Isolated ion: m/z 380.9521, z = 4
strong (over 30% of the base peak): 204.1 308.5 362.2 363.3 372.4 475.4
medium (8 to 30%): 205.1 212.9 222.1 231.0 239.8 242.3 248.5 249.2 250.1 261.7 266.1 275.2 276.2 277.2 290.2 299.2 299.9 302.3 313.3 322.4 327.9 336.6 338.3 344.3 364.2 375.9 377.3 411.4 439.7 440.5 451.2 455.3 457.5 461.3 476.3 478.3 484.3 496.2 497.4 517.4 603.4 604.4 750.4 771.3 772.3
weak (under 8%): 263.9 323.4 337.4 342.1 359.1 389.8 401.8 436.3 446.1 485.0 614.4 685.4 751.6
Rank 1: HKDDFGAFKLSAGK
Conf.: 99%
Molecular formula: C69H105N19O20
Monoisotopic mass: 1519.7783 Da
Intensity explained: 34%
Cleavages seen: 10 of 13
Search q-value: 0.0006
From protein: Calreticulin (crt-1, P27798)
Species: Caenorhabditis elegans
Precursor neutral mass: 1519.779 Da
Order taken from the database: H1-K2, G13-K14
Peaks accounted for:
  204.1 y2
  266.1 b2
  275.2 y3
  322.4 b5(2+)
  362.2 y4
  375.9 y7(2+)
  411.4 y8(2+)
  439.7 y9(2+)
  475.4 y5
  476.3 y5 M+1
  496.2 b4
  603.4 y6
  604.4 y6 M+1
  750.4 y7
  771.3 b7
  772.3 b7 M+1

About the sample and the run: Material from Caenorhabditis elegans was analysed. The sample: strain: N2; genotype: wild type; material: whole worms; time: young adult; extract: amyloid enrichment (water-recovered, NaCl-precipitated insoluble fraction). The proteins were cleaved with trypsin. Peptides were fragmented with HCD and the spectra were recorded on Orbitrap Fusion Lumos. Fragments were measured at unit resolution, so match them within 0.5 m/z.